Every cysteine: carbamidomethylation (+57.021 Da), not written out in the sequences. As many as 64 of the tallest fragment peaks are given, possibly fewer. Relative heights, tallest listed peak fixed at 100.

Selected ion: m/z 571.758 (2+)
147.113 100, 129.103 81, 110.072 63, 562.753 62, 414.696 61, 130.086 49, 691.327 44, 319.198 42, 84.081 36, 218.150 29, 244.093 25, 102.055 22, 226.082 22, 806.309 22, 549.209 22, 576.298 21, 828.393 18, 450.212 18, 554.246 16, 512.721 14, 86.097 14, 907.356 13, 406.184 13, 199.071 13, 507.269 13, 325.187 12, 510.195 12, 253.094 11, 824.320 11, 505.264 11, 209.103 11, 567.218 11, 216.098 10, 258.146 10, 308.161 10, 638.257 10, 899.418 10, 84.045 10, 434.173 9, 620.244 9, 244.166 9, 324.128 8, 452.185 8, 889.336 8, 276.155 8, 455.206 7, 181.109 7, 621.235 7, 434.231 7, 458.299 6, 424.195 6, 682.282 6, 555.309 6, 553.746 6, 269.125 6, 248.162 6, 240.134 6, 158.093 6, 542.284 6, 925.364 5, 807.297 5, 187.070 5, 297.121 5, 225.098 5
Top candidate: ENAHDAADTAK
P(correct): 99%
Mods: none
Monoisotopic mass: 1141.5000 Da
Bond coverage: 9 of 10
Species: Caenorhabditis elegans
Stretches of unproven order: E1-N2
What each peak is: y1 (147.113); y2 (218.150); y3 (319.198); y4 (434.231); y5 (505.264); y6 (576.298); y7 (691.327); y8 (828.393); y8^2 (414.696); y9 (899.418); y9^2 (450.212); b2 (244.093); b4 (452.185); b5 (567.218); b6 (638.257); b8 (824.320); b9 (925.364); y1-H2O (129.103); y1-NH3 (130.086); y8-NH3^2 (406.184); b2-H2O (226.082); b3-H2O (297.121); b4-H2O (434.173); b5-H2O (549.209); b6-H2O (620.244); b6-NH3 (621.235); b8-H2O (806.309); b8-NH3 (807.297); b9-H2O (907.356); a1 (102.055); a2 (216.098); a4 (424.195); p-H2O^2 (562.753); int. AH-CO (181.109); int. DA (187.070); int. AH (209.103); int. HD-CO (225.098); int. HD (253.094); imm. E-H2O (84.045); imm. K-NH3 (84.081); imm. H (110.072)

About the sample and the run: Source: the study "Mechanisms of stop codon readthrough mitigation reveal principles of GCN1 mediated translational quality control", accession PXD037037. Species in the dataset: Caenorhabditis elegans and Homo sapiens. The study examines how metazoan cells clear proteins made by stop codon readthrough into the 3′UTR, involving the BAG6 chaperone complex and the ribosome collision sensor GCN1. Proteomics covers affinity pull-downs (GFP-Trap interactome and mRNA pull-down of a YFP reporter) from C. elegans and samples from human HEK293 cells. The protein sample was treated with trypsin for digestion. Measured on Q Exactive HF (HCD).